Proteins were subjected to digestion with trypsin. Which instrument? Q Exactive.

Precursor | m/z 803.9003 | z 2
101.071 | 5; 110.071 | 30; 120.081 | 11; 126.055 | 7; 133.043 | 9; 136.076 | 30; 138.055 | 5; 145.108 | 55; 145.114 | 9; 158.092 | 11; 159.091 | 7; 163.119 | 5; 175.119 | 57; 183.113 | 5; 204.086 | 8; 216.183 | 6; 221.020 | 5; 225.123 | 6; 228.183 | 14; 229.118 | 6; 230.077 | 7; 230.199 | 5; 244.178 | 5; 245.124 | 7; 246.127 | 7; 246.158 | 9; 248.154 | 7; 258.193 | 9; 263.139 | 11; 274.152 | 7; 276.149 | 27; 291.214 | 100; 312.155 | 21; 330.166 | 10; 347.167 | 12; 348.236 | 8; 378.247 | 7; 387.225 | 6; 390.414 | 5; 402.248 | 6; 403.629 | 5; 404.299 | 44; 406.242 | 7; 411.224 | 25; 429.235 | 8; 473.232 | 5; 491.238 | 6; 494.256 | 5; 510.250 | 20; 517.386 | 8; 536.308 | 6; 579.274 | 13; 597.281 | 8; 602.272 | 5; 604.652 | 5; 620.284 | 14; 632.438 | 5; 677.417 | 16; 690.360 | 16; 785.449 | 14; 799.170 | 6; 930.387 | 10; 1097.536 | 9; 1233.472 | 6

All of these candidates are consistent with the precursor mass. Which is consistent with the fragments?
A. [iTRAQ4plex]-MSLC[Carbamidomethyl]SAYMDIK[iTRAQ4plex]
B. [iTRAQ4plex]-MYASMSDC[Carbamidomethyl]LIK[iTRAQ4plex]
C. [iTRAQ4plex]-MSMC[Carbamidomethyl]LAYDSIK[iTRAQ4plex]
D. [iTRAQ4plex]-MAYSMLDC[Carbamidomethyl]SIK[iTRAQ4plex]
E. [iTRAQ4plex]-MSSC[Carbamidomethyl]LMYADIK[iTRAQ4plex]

B = [iTRAQ4plex]-MYASMSDC[Carbamidomethyl]LIK[iTRAQ4plex].

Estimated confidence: almost certain, 99%
Assigned peaks: y1 = 291.214, tag ion = 145.108, y2 = 404.299, imm Y = 136.076, b1 = 276.149, a2 = 411.224, b3 = 510.250, y4 = 677.417, b4-H2O = 579.274, b7 = 930.387, y8 = 1097.536, imm C(cam) = 133.043, b4 = 597.281, y3 = 517.386, a1 = 248.154